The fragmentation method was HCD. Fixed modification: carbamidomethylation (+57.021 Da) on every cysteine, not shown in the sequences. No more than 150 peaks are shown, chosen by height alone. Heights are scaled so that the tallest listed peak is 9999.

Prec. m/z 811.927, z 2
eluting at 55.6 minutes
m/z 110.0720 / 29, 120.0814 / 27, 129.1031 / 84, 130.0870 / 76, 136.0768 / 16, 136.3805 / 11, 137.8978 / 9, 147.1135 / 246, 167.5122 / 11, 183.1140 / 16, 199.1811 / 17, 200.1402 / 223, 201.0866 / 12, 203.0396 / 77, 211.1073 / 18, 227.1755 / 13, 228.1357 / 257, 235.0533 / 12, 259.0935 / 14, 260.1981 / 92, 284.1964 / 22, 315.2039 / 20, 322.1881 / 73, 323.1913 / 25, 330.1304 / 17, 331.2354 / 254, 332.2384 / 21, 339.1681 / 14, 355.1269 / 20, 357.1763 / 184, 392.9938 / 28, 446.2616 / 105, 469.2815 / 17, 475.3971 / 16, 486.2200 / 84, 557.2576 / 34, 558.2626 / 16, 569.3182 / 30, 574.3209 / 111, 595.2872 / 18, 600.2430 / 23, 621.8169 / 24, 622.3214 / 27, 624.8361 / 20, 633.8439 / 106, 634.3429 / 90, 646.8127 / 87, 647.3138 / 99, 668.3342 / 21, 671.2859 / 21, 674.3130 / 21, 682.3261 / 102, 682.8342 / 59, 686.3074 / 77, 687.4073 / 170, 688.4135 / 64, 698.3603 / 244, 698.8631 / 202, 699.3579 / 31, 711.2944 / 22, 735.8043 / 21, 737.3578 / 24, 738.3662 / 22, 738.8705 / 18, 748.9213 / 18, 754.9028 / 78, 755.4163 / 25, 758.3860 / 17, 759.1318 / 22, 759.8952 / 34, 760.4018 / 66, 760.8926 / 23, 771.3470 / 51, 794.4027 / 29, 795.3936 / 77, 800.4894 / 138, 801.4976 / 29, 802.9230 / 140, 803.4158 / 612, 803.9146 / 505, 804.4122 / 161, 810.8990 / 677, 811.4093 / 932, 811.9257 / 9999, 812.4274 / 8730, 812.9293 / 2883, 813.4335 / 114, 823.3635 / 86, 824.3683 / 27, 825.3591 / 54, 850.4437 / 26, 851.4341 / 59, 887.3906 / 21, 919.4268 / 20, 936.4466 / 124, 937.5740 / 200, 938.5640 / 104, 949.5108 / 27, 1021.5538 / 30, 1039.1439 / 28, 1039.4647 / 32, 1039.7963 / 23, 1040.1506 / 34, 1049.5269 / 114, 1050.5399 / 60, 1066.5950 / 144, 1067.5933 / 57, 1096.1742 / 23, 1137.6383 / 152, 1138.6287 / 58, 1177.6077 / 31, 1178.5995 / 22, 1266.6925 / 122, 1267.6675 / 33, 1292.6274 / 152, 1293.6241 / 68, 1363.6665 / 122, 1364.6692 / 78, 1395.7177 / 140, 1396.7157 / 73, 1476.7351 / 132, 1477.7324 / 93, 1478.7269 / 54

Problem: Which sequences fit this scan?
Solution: {"NLEEAEHLLQDAIK": 0.99}

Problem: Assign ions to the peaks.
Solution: prec++ at 811.9257, prec++ isotope at 812.4274, prec++ 2nd isotope at 812.9293, prec-NH3++ at 803.4158, prec-NH3++ isotope at 803.9146, b2 at 228.1357, y3 at 331.2354, y1 at 147.1135, y12++ at 698.3603, a2 at 200.1402, y12++ isotope at 698.8631, b3 at 357.1763, y6 at 687.4073, prec-NH3++ 2nd isotope at 804.4122, y10 at 1137.6383, b11 at 1292.6274, y9 at 1066.5950, y12 at 1395.7177, prec-H2O++ at 802.9230, y7 at 800.4894, b13 at 1476.7351, b8 at 936.4466, y11 at 1266.6925, b12 at 1363.6665, prec++ 3rd isotope at 813.4335, b9 at 1049.5269, y5 at 574.3209, y11++ at 633.8439, y4 at 446.2616, b12++ at 682.3261, b11++ isotope at 647.3138, b13 isotope at 1477.7324, y2 at 260.1981, y11++ isotope at 634.3429, b11++ at 646.8127, b7 at 823.3635, b4 at 486.2200, y1-H2O at 129.1031, b12 isotope at 1364.6692, y13++ at 754.9028, b6 at 686.3074, y1-NH3 at 130.0870, y12 isotope at 1396.7157, b11 isotope at 1293.6241, y6 isotope at 688.4135, b12++ isotope at 682.8342, y9 isotope at 1067.5933, b13 2nd isotope at 1478.7269, b5 at 557.2576, b10 at 1177.6077, y10++ at 569.3182, H immonium at 110.0720, y7 isotope at 801.4976, b7 isotope at 824.3683, y3 isotope at 332.2384, b8-NH3 at 919.4268, y11-H2O++ at 624.8361, b2-NH3 at 211.1073, int(LL-CO) at 199.1811, int(EEA) at 330.1304, y8++ at 469.2815, b5 isotope at 558.2626, b3-H2O at 339.1681, int(EE) at 259.0935, int(LL) at 227.1755, int(EA) at 201.0866

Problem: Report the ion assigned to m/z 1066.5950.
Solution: mz=1066.5950; ion=y9; description=the last 9 residues (EHLLQDAIK), charge 1+

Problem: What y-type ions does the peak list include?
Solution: y1, y2, y3, y4, y5, y6, y7, y8, y9, y10, y11, y12 and y13.